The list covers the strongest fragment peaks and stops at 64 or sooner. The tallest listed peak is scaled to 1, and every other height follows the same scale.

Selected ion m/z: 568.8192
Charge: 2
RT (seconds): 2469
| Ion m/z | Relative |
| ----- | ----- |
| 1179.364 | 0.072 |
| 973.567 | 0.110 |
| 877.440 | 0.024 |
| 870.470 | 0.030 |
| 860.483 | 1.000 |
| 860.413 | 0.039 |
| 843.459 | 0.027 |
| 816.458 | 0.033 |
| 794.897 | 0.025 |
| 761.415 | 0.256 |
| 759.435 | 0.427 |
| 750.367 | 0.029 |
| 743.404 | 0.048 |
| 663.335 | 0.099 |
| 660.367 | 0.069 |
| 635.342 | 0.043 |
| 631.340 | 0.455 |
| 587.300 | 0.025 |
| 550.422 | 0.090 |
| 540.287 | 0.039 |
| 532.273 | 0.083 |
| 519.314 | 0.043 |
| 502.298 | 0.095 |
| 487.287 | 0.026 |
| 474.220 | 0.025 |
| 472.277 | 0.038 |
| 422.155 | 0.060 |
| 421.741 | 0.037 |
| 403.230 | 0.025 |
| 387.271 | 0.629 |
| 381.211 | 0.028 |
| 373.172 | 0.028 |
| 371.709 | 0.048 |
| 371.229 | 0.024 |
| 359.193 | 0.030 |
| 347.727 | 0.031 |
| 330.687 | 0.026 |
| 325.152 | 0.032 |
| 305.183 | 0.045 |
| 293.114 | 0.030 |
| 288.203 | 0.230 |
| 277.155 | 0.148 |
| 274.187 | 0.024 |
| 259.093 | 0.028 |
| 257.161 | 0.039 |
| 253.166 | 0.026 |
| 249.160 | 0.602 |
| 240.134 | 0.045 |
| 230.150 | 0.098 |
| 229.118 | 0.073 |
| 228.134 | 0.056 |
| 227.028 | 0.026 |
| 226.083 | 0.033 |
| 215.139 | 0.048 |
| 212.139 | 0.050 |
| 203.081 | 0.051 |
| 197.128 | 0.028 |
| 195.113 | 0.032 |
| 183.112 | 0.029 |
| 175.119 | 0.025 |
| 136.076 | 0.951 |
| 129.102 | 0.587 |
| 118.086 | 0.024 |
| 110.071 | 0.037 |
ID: YLTKEDLRV
P(correct): 0.99
PTMs: none; Monoisotopic mass: 1135.6237 Da; Error: +0.1 ppm; Cleavages seen: 8 of 8; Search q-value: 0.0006; Protein: Protein S100-A10 (S100A10, P60903); Order not fixed by the main ion series: none
Explained peaks: y1 at 118.086; y2 at 274.187; y3 at 387.271; y4 at 502.298; y5 at 631.340; y6 at 759.435; y7 at 860.483; y8 at 973.567; y8 2+ at 487.287; b2 at 277.155; b5 at 635.342; b6 at 750.367; y2-NH3 at 257.161; y6-NH3 2+ at 371.709; y7-NH3 at 843.459; y7-H2O 2+ at 421.741; a2 at 249.160; LT-H2O internal at 197.128; TK-H2O internal at 212.139; LT internal at 215.139; DL internal at 229.118; TK internal at 230.150; TKE internal at 359.193; KED internal at 373.172; LTKE internal at 472.277; TKED internal at 474.220; imm. Y at 136.076

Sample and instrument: Organism of origin: Homo sapiens. Sample details: material: lung tumor tissue; clinical group: non-small cell lung carcinoma; extract: MHC class I immunoprecipitation (W6/32), eluted peptides. No digest: the peptides were measured without adding a protease. Measurements were performed with orbitrap as the instrument.